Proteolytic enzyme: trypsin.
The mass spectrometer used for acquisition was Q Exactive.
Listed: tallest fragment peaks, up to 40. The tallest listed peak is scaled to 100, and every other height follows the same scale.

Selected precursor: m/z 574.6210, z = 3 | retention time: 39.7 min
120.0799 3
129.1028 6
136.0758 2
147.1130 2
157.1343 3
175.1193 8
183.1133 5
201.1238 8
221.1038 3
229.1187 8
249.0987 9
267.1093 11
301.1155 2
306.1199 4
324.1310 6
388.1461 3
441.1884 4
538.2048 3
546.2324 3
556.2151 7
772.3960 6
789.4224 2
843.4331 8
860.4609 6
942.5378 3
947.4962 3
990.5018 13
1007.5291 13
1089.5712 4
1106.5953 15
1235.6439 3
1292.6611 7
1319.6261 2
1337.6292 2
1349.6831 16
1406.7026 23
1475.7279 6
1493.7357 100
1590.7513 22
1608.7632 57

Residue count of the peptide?
Peptide length = 16 residues.

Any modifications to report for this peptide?
No modifications to list.

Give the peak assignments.
175.1193 (y1), 789.4224 (y6), 860.4609 (y7), 1007.5291 (y8), 1106.5953 (y9), 1235.6439 (y10), 1292.6611 (y11), 1349.6831 (y12), 1406.7026 (y13), 1493.7357 (y14), 1608.7632 (y15), 229.1187 (b2), 772.3960 (y6-NH3), 843.4331 (y7-NH3), 990.5018 (y8-NH3), 1089.5712 (y9-NH3), 1475.7279 (y14-H2O), 1590.7513 (y15-H2O), 201.1238 (a2), 301.1155 (GGGE internal), 120.0799 (imm(F))

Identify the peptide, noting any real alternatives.
IDSGGGEVFASEEIRR
Match probability: 99%

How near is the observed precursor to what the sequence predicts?
m/z (calc) = 574.6200; error = +1.8 ppm.

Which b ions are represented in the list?
b2.

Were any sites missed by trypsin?
1; cleavage was missed after R15.